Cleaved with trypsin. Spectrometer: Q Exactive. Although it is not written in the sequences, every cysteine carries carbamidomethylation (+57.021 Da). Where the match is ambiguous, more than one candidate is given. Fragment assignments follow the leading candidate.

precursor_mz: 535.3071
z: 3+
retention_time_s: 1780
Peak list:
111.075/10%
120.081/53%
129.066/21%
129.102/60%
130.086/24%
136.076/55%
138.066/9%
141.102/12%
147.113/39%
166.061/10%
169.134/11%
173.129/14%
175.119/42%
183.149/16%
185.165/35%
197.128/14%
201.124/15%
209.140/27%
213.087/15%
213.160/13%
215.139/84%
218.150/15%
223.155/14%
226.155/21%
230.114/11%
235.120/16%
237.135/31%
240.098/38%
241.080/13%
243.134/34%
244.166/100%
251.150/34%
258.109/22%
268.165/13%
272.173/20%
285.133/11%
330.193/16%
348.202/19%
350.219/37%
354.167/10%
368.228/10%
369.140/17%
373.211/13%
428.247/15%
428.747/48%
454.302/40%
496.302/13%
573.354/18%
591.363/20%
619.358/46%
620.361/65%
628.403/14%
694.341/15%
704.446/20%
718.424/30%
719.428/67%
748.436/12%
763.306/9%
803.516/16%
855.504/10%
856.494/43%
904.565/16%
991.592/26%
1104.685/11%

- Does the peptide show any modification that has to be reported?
  The answer is no.

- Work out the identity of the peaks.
  147.113: y1 +K
244.166: y2 +P
454.302: y4 +PI
591.363: y5 +H
704.446: y6 +I
803.516: y7 +V
904.565: y8 +T
991.592: y9 +S
496.302: y9++
1104.685: y10 +L
243.134: b2 +IE
129.102: y1-H2O
130.086: y1-NH3
226.155: y2-H2O
354.167: b3-NH3
215.139: a2
348.202: internal IHP
350.219: internal VIH

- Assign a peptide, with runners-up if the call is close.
    IEQELSTVIHPIPK | very high